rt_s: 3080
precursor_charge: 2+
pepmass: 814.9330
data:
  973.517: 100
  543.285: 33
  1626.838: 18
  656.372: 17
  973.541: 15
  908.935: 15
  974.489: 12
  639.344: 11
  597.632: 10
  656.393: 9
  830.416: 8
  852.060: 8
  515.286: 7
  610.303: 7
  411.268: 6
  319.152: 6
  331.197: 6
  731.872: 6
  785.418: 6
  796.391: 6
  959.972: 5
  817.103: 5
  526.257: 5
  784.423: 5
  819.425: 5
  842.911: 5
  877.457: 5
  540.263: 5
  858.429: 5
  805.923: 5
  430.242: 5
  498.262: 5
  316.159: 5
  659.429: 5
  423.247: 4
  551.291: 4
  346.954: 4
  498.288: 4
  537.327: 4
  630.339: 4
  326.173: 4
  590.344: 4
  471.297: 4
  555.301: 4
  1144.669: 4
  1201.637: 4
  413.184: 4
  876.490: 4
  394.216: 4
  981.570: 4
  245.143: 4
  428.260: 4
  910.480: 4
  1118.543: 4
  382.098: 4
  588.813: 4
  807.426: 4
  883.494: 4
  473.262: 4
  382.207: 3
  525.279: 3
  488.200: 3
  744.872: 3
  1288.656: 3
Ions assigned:
326.173	int. DIP
428.260	b4
515.286	a5
525.279	b5-H2O
526.257	b5-NH3
543.285	b5
551.291	int. PGGPEI
639.344	b6-NH3
656.372	b6
805.923	prec-H2O^2
819.425	y7
858.429	y8-H2O
973.517	y9
1201.637	y11
1288.656	y12
Call: INLSDIPGGPEIFEK, probability 90%
Molecular formula: C74H117N17O24 | Theoretical neutral mass: 1627.8457 Da | Mass error: +3.5 ppm | Matched intensity: 43% | Bond coverage: 5 of 14 | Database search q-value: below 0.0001 | Observed mass: 1627.851 Da | Order not fixed by the main ion series: I1-L3, P7-G8, G9-K15

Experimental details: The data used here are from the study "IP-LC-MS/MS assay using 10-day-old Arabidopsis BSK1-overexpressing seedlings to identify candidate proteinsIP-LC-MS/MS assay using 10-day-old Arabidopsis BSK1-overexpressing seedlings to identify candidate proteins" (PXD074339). Organism of origin: Arabidopsis thaliana. Sample details: material: seedlings; time: 10 days; extract: anti-GFP immunoprecipitation. Protease used: trypsin. The instrument in this experiment was timsTOF Pro; ions were fragmented by CID.